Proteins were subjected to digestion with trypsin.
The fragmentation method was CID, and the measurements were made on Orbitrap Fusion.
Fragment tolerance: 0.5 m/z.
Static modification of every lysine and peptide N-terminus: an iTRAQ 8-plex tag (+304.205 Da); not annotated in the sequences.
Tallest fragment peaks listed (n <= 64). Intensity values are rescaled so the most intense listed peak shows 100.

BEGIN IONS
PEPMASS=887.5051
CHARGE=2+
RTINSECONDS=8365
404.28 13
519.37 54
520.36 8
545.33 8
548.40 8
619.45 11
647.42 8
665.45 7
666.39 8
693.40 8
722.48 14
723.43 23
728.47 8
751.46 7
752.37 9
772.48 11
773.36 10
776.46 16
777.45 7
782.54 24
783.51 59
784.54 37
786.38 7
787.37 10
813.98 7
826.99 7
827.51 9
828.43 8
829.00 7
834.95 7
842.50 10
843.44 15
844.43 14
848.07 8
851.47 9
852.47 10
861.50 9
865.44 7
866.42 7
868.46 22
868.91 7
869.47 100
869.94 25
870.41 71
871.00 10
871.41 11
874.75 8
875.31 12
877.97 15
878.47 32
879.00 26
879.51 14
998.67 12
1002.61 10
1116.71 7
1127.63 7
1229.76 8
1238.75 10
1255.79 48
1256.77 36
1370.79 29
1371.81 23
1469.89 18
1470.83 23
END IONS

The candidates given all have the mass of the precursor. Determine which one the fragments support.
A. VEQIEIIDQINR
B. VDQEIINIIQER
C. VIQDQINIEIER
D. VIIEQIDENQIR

Best fit: B
b and y ions matched to peaks: 3 for A, 14 for B, 4 for C and 2 for D.

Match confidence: 99%
Peak assignments:
* 404.28 = b1
* 519.37 = b2
* 520.36 = b2 isotope
* 545.33 = y4
* 619.45 = a3
* 647.42 = b3
* 772.48 = y6
* 776.46 = b4
* 777.45 = b4 isotope
* 861.50 = a5
* 878.47 = parent-H2O 2+
* 998.67 = y8
* 1002.61 = b6
* 1116.71 = b7
* 1127.63 = y9
* 1229.76 = b8
* 1238.75 = y10-NH3
* 1255.79 = y10
* 1256.77 = y10 isotope
* 1370.79 = y11
* 1371.81 = y11 isotope
* 1470.83 = b10